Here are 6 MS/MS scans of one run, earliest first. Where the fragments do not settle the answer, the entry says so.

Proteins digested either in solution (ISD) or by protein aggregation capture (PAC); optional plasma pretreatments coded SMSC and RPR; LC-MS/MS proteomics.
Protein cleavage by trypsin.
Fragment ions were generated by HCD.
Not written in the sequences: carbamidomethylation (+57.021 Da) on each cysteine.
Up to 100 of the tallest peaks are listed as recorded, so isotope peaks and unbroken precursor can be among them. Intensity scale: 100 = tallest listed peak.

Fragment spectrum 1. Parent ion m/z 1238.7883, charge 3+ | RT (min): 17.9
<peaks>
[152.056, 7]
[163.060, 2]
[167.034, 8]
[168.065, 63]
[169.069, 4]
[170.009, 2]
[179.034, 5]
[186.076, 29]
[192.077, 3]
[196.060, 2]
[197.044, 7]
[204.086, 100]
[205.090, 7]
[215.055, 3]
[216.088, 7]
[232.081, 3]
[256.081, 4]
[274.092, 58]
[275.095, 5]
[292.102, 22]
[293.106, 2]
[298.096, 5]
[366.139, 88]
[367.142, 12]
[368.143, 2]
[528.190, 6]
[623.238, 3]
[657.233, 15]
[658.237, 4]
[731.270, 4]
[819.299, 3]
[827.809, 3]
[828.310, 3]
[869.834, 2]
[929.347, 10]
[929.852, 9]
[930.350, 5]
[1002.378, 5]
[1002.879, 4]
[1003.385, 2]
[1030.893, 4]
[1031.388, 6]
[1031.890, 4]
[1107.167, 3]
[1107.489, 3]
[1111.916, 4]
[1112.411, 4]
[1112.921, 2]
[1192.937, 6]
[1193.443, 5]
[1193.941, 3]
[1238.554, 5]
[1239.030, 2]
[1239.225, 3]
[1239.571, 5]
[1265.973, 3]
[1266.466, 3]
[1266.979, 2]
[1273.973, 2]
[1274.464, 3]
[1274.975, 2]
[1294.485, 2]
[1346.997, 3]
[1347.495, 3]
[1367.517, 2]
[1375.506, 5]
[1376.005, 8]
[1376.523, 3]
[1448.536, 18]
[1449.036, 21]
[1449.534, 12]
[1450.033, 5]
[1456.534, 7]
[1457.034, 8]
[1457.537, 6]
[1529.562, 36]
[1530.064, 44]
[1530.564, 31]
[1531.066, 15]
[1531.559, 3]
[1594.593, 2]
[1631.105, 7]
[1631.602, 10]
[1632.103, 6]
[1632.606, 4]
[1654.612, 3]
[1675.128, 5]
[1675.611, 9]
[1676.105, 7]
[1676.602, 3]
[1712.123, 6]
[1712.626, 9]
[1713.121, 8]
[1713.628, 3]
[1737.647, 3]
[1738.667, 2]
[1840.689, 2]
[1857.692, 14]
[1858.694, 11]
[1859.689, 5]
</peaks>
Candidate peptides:
* CHEGN(+2059.73)GTFECGACR (fairly high)
Ion assignments:
oxonium HexNAc-2H2O: 168.065
oxonium HexNAc-2H2O M+1: 169.069
oxonium HexNAc-H2O: 186.076
oxonium HexNAc: 204.086
oxonium HexNAc M+1: 205.090
oxonium NeuAc-H2O: 274.092
oxonium NeuAc-H2O M+1: 275.095
oxonium NeuAc: 292.102
oxonium NeuAc M+1: 293.106
b2: 298.096
oxonium HexHexNAc: 366.139
oxonium HexHexNAc M+1: 367.142
oxonium HexHexNAc M+2: 368.143
oxonium Hex2HexNAc: 528.190
y5: 623.238
oxonium HexHexNAcNeuAc: 657.233
oxonium HexHexNAcNeuAc M+1: 658.237
Y0++: 827.809
Y0++ M+1: 828.310
Y1++: 929.347
Y1++ M+1: 929.852
Y1++ M+2: 930.350
Y1+Fuc++: 1002.378
Y1+Fuc++ M+1: 1002.879
Y1+Fuc++ M+2: 1003.385
Y2++: 1030.893
Y2++ M+1: 1031.388
Y2++ M+2: 1031.890
Y3++: 1111.916
Y3++ M+1: 1112.411
Y3++ M+2: 1112.921
Y4++: 1192.937
Y4++ M+1: 1193.443
Y4++ M+2: 1193.941
Y5++: 1273.973
Y5++ M+1: 1274.464
Y5++ M+2: 1274.975
Y0: 1654.612
Y1: 1857.692
Y1 M+1: 1858.694
Y1 M+2: 1859.689

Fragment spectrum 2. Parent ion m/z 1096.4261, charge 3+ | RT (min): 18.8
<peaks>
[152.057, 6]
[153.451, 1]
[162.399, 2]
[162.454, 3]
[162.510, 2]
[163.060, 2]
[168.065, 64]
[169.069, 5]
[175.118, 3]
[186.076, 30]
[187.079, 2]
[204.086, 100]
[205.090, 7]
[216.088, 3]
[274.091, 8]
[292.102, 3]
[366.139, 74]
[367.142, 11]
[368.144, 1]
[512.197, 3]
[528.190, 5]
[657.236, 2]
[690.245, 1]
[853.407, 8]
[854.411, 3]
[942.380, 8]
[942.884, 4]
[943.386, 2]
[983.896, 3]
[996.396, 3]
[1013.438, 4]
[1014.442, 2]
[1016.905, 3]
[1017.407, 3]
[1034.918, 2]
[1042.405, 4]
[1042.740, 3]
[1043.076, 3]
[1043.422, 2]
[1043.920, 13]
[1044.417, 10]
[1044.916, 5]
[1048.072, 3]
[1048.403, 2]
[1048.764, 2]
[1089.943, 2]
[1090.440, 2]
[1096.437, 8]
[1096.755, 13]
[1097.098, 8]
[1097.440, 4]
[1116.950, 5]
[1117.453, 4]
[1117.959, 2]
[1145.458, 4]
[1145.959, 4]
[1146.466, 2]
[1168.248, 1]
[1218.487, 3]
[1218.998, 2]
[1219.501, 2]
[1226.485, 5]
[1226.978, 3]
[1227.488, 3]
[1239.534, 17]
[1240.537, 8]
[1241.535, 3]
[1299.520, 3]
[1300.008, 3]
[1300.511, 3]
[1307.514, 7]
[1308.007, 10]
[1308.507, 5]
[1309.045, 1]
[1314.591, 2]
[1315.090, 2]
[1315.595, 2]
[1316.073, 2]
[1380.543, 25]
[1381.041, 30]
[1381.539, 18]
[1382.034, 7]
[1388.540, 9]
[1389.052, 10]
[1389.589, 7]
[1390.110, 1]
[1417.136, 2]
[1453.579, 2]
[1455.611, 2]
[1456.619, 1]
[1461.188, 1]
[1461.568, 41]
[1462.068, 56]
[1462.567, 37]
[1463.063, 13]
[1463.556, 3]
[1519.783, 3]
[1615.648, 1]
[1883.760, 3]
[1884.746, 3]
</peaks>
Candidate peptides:
* GPNCSEPECPGNCHLR plus an N-glycan near 1404 Da; its composition is open (fairly high)
Ion assignments:
oxonium HexNAc-2H2O: 168.065
oxonium HexNAc-2H2O M+1: 169.069
y1: 175.118
oxonium HexNAc-H2O: 186.076
oxonium HexNAc-H2O M+1: 187.079
oxonium HexNAc: 204.086
oxonium HexNAc M+1: 205.090
oxonium HexHexNAc: 366.139
oxonium HexHexNAc M+1: 367.142
oxonium HexHexNAc M+2: 368.144
oxonium HexHexNAcFuc: 512.197
oxonium Hex2HexNAc: 528.190
y7: 853.407
y7 M+1: 854.411
Y0++: 942.380
Y0++ M+1: 942.884
Y0++ M+2: 943.386
y8: 1013.438
y8 M+1: 1014.442
Y1++: 1043.920
Y1++ M+1: 1044.417
Y1++ M+2: 1044.916
Y1+Fuc++: 1116.950
Y1+Fuc++ M+1: 1117.453
Y1+Fuc++ M+2: 1117.959
Y2++: 1145.458
Y2++ M+1: 1145.959
Y2++ M+2: 1146.466
Y2+Fuc++: 1218.487
Y2+Fuc++ M+1: 1218.998
Y2+Fuc++ M+2: 1219.501
Y3++: 1226.485
Y3++ M+1: 1226.978
Y3++ M+2: 1227.488
y10: 1239.534
y10 M+1: 1240.537
y10 M+2: 1241.535
Y4++: 1307.514
Y4++ M+1: 1308.007
Y4++ M+2: 1308.507
Y5++: 1388.540
Y5++ M+1: 1389.052
y12: 1455.611
y12 M+1: 1456.619
y13: 1615.648
Y0: 1883.760

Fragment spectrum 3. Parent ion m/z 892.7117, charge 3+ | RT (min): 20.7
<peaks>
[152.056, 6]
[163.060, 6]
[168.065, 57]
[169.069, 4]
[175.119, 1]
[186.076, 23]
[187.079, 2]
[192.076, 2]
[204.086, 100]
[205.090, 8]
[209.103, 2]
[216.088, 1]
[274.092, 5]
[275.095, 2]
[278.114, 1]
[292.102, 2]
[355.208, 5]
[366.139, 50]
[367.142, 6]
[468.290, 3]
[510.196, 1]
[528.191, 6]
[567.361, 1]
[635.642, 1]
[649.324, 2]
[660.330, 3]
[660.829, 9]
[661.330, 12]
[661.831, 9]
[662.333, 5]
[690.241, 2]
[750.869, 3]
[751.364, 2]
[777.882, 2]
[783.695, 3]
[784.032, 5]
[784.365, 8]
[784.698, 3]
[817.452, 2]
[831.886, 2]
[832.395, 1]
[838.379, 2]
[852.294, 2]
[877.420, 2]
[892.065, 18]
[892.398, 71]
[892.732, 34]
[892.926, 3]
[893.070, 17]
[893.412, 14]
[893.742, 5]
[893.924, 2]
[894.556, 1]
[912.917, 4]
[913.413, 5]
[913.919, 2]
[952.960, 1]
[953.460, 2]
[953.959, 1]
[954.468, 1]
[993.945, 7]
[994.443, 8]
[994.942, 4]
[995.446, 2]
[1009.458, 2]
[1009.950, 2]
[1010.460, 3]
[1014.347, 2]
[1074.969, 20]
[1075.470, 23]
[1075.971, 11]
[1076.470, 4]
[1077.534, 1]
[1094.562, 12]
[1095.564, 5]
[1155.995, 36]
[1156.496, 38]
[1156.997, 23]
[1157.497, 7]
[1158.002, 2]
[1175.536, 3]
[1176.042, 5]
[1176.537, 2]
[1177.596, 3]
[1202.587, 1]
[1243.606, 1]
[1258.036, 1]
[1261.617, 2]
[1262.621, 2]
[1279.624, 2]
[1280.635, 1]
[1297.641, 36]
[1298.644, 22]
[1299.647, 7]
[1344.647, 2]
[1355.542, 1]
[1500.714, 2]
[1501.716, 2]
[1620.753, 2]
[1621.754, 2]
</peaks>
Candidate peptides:
* NYSYVIHAK carrying about 1582 Da of N-glycan of unsettled composition (fairly high)
Ion assignments:
oxonium HexNAc-2H2O: 168.065
oxonium HexNAc-2H2O M+1: 169.069
oxonium HexNAc-H2O: 186.076
oxonium HexNAc-H2O M+1: 187.079
oxonium HexNAc: 204.086
oxonium HexNAc M+1: 205.090
int(HA): 209.103
b2: 278.114
y3: 355.208
oxonium HexHexNAc: 366.139
oxonium HexHexNAc M+1: 367.142
y4: 468.290
b4-H2O: 510.196
oxonium Hex2HexNAc: 528.191
y5: 567.361
Y1++: 649.324
Y2++: 750.869
Y2++ M+1: 751.364
y7: 817.452
Y3++: 831.886
Y3++ M+1: 832.395
b7: 877.420
Y4++: 912.917
Y4++ M+1: 913.413
Y4++ M+2: 913.919
Y5++: 993.945
Y5++ M+1: 994.443
Y5++ M+2: 994.942
Y5++ M+3: 995.446
Y0: 1094.562
Y0 M+1: 1095.564
Y1: 1297.641
Y1 M+1: 1298.644
Y1 M+2: 1299.647
Y2: 1500.714
Y2 M+1: 1501.716

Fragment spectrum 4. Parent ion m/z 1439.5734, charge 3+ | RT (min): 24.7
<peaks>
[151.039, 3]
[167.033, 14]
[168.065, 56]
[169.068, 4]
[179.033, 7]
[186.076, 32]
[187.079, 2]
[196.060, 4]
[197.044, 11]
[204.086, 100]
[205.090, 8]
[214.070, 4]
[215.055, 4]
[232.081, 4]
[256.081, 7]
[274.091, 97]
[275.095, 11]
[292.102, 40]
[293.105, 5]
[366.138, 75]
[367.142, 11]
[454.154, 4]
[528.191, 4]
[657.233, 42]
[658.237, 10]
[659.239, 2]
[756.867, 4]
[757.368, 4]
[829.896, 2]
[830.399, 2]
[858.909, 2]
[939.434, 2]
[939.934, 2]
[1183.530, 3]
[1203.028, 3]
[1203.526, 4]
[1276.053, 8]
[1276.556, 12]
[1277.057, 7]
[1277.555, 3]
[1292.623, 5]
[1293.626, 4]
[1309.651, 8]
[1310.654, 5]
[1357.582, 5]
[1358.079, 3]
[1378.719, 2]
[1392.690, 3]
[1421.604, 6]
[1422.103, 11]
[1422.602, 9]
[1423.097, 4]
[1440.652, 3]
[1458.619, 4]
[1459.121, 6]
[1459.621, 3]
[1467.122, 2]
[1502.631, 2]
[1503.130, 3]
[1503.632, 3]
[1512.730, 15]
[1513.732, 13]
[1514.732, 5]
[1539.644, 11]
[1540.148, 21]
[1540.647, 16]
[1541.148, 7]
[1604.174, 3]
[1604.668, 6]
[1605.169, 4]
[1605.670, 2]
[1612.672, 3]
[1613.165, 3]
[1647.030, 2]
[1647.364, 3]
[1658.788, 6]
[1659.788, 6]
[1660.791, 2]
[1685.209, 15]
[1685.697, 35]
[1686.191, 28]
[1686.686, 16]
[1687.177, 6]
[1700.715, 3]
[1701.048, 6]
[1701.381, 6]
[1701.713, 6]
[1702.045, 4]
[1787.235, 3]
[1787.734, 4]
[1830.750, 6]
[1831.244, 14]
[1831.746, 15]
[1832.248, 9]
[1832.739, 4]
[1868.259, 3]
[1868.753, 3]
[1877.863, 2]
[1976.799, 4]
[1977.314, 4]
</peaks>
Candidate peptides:
* YLYLASN(+3007.06)HSNK (fairly high)
Ion assignments:
oxonium HexNAc-2H2O: 168.065
oxonium HexNAc-2H2O M+1: 169.068
oxonium HexNAc-H2O: 186.076
oxonium HexNAc-H2O M+1: 187.079
oxonium HexNAc: 204.086
oxonium HexNAc M+1: 205.090
oxonium NeuAc-H2O: 274.091
oxonium NeuAc-H2O M+1: 275.095
oxonium NeuAc: 292.102
oxonium NeuAc M+1: 293.105
oxonium HexHexNAc: 366.138
oxonium HexHexNAc M+1: 367.142
oxonium Hex2HexNAc: 528.191
oxonium HexHexNAcNeuAc: 657.233
oxonium HexHexNAcNeuAc M+1: 658.237
oxonium HexHexNAcNeuAc M+2: 659.239
Y1++: 756.867
Y1++ M+1: 757.368
Y1+Fuc++: 829.896
Y1+Fuc++ M+1: 830.399
Y3++: 939.434
Y3++ M+1: 939.934
Y0: 1309.651
Y0 M+1: 1310.654
Y1: 1512.730
Y1 M+1: 1513.732
Y1 M+2: 1514.732
Y1+Fuc: 1658.788
Y1+Fuc M+1: 1659.788
Y1+Fuc M+2: 1660.791
Y3: 1877.863

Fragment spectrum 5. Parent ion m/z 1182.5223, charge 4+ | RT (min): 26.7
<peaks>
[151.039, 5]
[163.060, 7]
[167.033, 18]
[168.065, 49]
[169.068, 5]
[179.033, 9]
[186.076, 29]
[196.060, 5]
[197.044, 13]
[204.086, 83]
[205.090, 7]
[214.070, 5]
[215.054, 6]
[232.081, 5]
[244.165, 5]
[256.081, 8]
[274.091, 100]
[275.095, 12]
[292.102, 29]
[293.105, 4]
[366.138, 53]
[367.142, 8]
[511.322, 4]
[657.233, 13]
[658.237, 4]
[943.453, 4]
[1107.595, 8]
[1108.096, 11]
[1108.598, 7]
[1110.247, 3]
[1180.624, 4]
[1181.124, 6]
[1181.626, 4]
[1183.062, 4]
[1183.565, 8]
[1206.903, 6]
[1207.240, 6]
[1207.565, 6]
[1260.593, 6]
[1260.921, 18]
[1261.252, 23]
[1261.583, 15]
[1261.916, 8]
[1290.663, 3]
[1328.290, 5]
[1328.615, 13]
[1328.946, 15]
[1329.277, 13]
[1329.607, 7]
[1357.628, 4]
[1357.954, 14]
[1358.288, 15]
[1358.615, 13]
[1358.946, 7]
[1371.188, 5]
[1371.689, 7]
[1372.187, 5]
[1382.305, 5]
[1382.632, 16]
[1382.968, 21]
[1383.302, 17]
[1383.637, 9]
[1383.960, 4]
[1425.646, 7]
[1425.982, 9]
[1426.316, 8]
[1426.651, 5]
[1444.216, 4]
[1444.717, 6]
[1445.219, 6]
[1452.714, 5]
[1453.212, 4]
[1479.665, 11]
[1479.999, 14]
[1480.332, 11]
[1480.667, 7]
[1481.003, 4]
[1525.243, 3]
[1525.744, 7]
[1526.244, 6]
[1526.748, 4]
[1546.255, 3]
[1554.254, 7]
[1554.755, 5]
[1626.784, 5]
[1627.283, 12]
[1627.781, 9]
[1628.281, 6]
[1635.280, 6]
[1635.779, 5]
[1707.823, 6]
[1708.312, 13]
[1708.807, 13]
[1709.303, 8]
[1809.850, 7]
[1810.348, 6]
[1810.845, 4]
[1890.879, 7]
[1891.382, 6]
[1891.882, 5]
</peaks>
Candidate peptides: unidentified

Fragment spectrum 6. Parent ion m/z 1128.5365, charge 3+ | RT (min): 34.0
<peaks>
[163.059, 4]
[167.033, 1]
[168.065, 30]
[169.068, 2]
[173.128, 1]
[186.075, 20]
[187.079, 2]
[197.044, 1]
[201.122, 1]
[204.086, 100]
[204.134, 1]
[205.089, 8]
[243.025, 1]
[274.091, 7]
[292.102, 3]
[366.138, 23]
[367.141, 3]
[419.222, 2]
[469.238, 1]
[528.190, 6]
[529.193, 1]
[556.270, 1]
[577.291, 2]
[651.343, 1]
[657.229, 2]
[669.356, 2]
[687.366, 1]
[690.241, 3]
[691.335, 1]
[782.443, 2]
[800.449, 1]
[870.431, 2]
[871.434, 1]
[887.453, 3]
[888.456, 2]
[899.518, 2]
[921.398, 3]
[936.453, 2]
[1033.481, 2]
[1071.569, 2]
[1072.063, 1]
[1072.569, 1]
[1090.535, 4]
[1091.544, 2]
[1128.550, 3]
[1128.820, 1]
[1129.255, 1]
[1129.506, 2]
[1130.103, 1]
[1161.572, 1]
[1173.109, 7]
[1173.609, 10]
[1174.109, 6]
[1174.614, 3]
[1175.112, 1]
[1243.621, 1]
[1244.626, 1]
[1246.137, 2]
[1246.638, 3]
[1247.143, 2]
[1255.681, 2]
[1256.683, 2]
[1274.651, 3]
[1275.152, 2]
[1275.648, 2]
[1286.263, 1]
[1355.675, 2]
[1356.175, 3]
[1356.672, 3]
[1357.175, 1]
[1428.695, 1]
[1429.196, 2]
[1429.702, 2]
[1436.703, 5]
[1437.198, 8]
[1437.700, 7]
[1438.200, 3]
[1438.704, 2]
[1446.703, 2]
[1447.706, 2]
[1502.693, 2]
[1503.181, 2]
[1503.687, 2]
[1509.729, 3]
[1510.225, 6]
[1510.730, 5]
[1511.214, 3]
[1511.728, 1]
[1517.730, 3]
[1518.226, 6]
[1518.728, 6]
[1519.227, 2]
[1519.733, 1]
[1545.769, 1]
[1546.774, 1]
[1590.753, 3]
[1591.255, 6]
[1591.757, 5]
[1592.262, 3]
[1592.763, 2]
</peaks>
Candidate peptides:
* SLTQGSLIVGDLAPVNGTSQGK carrying about 1241 Da of N-glycan of unsettled composition (fairly high)
Ion assignments:
oxonium HexNAc-2H2O: 168.065
oxonium HexNAc-2H2O M+1: 169.068
a2: 173.128
oxonium HexNAc-H2O: 186.075
oxonium HexNAc-H2O M+1: 187.079
b2: 201.122
oxonium HexNAc: 204.086
y2: 204.134
oxonium HexNAc M+1: 205.089
oxonium HexHexNAc: 366.138
oxonium HexHexNAc M+1: 367.141
y4: 419.222
b5-H2O: 469.238
oxonium Hex2HexNAc: 528.190
oxonium Hex2HexNAc M+1: 529.193
b6-H2O: 556.270
y6: 577.291
b7-H2O: 669.356
b7: 687.366
y7: 691.335
b8-H2O: 782.443
b8: 800.449
y9-NH3: 870.431
y9-NH3 M+1: 871.434
y9: 887.453
y9 M+1: 888.456
b9: 899.518
b11: 1071.569
b11 M+1: 1072.569
Y1++: 1173.109
Y1++ M+1: 1173.609
Y1++ M+2: 1174.109
Y1++ M+3: 1174.614
y13: 1243.621
y13 M+1: 1244.626
Y1+Fuc++: 1246.137
Y1+Fuc++ M+1: 1246.638
Y1+Fuc++ M+2: 1247.143
b13: 1255.681
b13 M+1: 1256.683
Y2++: 1274.651
Y2++ M+1: 1275.152
Y2++ M+2: 1275.648
Y3++: 1355.675
Y3++ M+1: 1356.175
Y3++ M+2: 1356.672
Y3++ M+3: 1357.175
Y4++: 1436.703
Y4++ M+1: 1437.198
Y4++ M+2: 1437.700
Y4++ M+3: 1438.200
Y5++: 1517.730
Y5++ M+1: 1518.226
Y5++ M+2: 1518.728
Y5++ M+3: 1519.227